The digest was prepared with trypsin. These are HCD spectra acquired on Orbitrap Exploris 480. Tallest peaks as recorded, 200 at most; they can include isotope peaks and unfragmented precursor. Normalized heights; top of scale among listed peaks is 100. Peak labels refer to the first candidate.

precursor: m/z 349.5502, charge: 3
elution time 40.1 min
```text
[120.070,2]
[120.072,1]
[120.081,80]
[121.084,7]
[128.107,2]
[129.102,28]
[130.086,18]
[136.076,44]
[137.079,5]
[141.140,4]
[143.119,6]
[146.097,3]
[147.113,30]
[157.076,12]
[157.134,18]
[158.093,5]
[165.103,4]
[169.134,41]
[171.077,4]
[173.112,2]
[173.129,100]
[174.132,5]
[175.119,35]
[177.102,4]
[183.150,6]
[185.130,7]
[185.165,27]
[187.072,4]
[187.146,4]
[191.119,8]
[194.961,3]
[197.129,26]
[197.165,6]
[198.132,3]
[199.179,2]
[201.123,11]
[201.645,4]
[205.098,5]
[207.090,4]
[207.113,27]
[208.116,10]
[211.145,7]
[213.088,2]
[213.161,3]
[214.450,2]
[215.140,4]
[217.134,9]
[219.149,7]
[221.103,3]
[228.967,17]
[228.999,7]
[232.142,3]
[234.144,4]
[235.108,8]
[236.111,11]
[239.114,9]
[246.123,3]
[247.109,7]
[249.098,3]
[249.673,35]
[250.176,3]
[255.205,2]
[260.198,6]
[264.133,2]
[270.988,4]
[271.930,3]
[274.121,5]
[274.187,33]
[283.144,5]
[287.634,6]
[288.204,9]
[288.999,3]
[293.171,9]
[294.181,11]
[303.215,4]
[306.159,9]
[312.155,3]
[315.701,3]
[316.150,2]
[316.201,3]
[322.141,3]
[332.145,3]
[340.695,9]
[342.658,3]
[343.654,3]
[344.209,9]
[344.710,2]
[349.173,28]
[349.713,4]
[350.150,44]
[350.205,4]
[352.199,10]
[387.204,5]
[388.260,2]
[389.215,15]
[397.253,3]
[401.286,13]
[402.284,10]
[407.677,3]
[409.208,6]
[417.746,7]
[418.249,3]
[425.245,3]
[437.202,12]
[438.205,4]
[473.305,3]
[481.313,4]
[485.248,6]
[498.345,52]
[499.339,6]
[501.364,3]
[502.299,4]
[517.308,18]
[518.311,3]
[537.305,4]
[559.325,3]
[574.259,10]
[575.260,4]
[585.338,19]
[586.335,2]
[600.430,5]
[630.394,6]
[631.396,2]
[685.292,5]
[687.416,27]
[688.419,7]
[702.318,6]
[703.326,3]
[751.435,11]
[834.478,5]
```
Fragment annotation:
Imm-F 120.081
y(1) 175.119
a(2) 185.165
y(6) 687.416
y(4) 517.308
y(3) 402.284
y(6)^2+ 344.209
y(7)^2+ 417.746
y(6) 13C 688.419
Imm-F 13C 121.084
y(5) 630.394
y(7) 834.478
y(1)-NH3 158.093
y(3)^2+ 201.645
y(2) 303.215
y(7)^2+ 13C 418.249
b(2) 213.161
y(4) 13C 518.311
y(5)^2+ 315.701
y(5) 13C 631.396
y(6)^2+ 13C 344.710
Candidate sequences: {"LVFGLDVKR": "99%"}
Error: +0.3 ppm | Share of listed intensity explained: 20% | Cleavages seen: 7 of 8 | Observed mass: 1045.629 Da